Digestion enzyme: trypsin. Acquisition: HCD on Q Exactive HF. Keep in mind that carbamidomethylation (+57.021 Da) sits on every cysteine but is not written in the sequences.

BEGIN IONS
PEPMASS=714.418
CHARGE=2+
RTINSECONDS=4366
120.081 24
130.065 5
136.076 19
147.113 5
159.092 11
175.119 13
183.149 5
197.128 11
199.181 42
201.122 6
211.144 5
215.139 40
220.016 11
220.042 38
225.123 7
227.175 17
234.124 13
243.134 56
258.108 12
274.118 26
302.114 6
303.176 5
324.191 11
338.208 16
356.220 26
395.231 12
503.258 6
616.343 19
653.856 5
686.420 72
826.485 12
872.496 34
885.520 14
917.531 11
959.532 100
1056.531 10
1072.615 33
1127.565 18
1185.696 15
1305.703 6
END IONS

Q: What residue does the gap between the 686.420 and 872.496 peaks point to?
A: Gap 186.076: tryptophan (W), residue mass 186.079.

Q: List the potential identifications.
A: EILISWPLTTVR
Match confidence: very strong
Not ruled out: -

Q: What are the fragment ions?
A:
m/z 159.092: immonium W
m/z 175.119: y1
m/z 183.149: int PL-CO
m/z 199.181: int IL-CO
m/z 201.122: int IS
m/z 211.144: int PL
m/z 215.139: a2
m/z 225.123: b2-H2O
m/z 227.175: int IL
m/z 243.134: b2
m/z 274.118: int SW
m/z 338.208: b3-H2O
m/z 356.220: b3
m/z 686.420: y6
m/z 872.496: y7
m/z 959.532: y8
m/z 1072.615: y9
m/z 1185.696: y10